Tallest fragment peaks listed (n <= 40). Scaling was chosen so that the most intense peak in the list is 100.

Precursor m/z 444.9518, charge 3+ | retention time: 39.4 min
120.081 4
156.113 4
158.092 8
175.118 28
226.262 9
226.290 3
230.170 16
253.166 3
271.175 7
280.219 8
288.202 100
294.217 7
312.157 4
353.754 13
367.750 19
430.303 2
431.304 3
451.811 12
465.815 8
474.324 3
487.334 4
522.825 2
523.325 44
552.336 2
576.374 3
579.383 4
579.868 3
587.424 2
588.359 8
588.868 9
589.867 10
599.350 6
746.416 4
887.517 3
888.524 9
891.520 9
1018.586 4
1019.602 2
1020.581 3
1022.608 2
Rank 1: [TMT6plex]-K[TMT6plex]FPVDLR
Estimated probability: 0.99
Chemical formula: C57[13C]8H107N13[15N]2O14
Mass error: +0.4 ppm
From protein: Unconventional myosin-XVIIIa (MYO18A, Q92614)
Location: 200-206
Organism: Homo sapiens
Assignments:
  175.118 y1
  288.202 y2
  599.350 y5
  746.416 y6
  587.424 b1
  294.217 b1++
  367.750 b2++
  465.815 b4++
  523.325 b5++
  579.868 b6++
  158.092 y1-NH3
  271.175 y2-NH3
  312.157 int. PVD
  120.081 imm(F)
  230.170 intact tag

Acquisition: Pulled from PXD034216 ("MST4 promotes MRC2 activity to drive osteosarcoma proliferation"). The sample was taken from Homo sapiens. Recorded for this sample: strain: SaOS-2; material: osteosarcoma cells; tmt mix: MST4 overexpression and empty vector control, three replicates each. The peptides result from digestion with trypsin. Fragmentation was carried out by HCD, with Orbitrap Fusion as the instrument.